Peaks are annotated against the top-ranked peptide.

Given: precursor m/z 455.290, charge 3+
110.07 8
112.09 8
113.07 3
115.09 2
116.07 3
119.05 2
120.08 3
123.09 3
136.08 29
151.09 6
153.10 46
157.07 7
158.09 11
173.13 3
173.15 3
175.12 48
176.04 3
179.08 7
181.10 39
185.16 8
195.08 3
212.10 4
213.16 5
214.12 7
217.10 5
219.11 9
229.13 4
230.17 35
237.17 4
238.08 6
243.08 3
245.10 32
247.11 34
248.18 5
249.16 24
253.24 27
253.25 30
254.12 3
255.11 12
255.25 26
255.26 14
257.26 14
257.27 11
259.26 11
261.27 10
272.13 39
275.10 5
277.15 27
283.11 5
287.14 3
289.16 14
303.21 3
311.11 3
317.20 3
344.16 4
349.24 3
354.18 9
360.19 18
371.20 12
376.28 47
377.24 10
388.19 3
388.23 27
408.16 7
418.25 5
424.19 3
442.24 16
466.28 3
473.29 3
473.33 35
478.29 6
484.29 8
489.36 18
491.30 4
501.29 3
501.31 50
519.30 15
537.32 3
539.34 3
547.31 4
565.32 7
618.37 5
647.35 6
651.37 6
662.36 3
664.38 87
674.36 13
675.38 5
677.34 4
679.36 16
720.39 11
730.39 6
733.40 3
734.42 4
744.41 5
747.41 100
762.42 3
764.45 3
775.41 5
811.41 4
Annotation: 376.28 y1 +K(+229.16); 489.36 y2 +L; 317.20 b1 +(+229.16)-S; 418.25 b2 +T; 519.30 b3 +T; 618.37 b4 +V; 762.42 b6 +GS; 501.29 b3-H2O; 744.41 b6-H2O; 491.30 a3; 734.42 a6; 230.17 intact tag
Hits: {"(+229.16)-STTVGSILK(+229.16)": "very likely, 90%"}
Modified residues: a TMT 6/10/11-plex tag on the N-terminus and a TMT 6/10/11-plex tag on K9
Explained intensity: 11%
Backbone bonds with an ion: 7 of 8
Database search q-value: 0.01
Measured neutral mass: 1362.848 Da
Order taken from the database: G5-S6

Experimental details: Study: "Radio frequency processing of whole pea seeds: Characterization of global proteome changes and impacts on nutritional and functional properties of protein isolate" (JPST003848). Organism of origin: Lathyrus oleraceus subsp. oleraceus. Experimental condition: material: seed protein isolate. Digestion: trypsin. The instrument was Q Exactive.